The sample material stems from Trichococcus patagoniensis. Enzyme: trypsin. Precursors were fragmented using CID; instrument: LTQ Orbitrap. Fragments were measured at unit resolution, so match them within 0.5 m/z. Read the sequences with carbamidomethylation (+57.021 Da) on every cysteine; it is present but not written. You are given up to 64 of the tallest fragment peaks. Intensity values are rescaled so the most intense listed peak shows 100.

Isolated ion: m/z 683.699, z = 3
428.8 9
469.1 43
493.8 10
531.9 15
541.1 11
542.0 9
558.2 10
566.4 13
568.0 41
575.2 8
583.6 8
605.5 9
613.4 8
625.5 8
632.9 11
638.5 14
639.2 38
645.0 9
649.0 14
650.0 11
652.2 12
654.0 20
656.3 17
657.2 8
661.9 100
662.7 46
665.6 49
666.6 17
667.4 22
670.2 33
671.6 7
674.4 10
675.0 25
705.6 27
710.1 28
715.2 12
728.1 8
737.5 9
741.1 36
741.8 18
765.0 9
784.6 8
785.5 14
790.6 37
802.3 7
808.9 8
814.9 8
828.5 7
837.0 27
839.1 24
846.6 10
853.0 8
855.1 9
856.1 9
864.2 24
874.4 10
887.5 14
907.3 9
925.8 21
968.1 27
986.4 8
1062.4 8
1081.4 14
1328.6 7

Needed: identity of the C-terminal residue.
Residue: arginine (R).

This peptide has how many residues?
Peptide length = 18 residues.

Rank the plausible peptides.
VVTINKEALLEEAAVM[+15.9949]M[+15.9949]R
Reliability: 99%

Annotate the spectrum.
y3	469.1
y4	568.0
y5	639.2
y6	710.1
y7	839.1
y8	968.1
y16++	925.8
b12++	670.2
b13++	705.6
b14++	741.1
b15++	790.6
b16++	864.2
y9++ or b10++	541.1
b8 or b16-H2O++	855.1
y9 or b10	1081.4